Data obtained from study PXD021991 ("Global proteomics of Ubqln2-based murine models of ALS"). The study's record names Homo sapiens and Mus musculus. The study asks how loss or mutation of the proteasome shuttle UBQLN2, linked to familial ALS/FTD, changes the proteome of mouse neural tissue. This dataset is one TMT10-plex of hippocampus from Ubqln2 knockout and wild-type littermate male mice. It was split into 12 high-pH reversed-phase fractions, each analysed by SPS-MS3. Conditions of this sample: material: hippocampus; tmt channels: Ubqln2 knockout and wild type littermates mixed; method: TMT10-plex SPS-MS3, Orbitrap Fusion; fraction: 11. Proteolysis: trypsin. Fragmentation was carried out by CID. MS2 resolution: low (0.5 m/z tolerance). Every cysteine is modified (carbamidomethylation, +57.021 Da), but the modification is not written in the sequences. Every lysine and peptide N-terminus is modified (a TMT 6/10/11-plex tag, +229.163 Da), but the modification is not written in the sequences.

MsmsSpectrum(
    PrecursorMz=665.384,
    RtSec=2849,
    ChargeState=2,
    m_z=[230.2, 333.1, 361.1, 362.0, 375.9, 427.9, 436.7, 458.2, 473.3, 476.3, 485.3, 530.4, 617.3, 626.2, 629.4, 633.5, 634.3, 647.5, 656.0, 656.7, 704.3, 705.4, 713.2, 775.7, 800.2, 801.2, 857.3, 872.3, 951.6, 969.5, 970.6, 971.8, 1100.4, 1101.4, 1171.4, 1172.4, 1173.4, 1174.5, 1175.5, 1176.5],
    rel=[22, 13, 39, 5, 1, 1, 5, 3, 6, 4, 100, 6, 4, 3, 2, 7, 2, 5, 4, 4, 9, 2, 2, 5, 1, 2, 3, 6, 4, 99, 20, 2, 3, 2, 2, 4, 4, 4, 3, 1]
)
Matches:
1. MPPASSGPK (confidence 99%)
Formula: C53[13C]8H102N12[15N]2O16S
Monoisotopic mass: 1328.7528 Da
Source protein: Protein piccolo (Pclo, Q9QYX7)
Taxon: Mus musculus
Order not shown by the fragments: P3-A4, P8-K9
Peak assignments:
- 333.1: a1
- 361.1: b1
- 362.0: b1 iso1
- 436.7: y7++
- 458.2: b2
- 473.3: y2
- 485.3: y8++
- 530.4: y3
- 617.3: y4
- 626.2: b4
- 704.3: y5
- 705.4: y5 iso1
- 857.3: b7
- 872.3: y7
- 951.6: y8-H2O
- 969.5: y8
- 970.6: y8 iso1